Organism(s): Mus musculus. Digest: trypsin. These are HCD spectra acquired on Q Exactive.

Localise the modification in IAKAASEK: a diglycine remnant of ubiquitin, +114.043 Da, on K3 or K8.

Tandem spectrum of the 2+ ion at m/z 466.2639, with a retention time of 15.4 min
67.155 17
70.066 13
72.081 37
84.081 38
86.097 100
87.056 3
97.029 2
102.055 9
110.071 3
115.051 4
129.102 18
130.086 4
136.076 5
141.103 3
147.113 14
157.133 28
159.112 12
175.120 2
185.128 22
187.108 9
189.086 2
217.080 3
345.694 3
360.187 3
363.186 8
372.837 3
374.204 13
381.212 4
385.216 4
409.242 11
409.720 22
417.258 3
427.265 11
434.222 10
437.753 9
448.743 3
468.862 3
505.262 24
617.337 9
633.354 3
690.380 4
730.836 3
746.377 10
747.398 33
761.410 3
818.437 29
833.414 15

The residue carrying it is K3: IAK[+114.0429]AASEK. K3 accounts for y1 at 147.113, b3 at 427.265 and y5 at 505.262, which K8 cannot do.

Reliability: 99%
Annotated peaks: 84.081: Imm-K-NH3 | 86.097: Imm-L/I | 102.055: Imm-E | 129.102: y1-H2O | 130.086: y1-NH3 | 147.113: y1 | 157.133: a2 | 185.128: b2 | 189.086: internal SE-CO | 217.080: internal SE | 363.186: y3 | 374.204: y6++ | 385.216: internal AK[+114.0429]A | 409.720: y7++ | 427.265: b3 | 434.222: y4 | 505.262: y5 | 747.398: y6 | 818.437: y7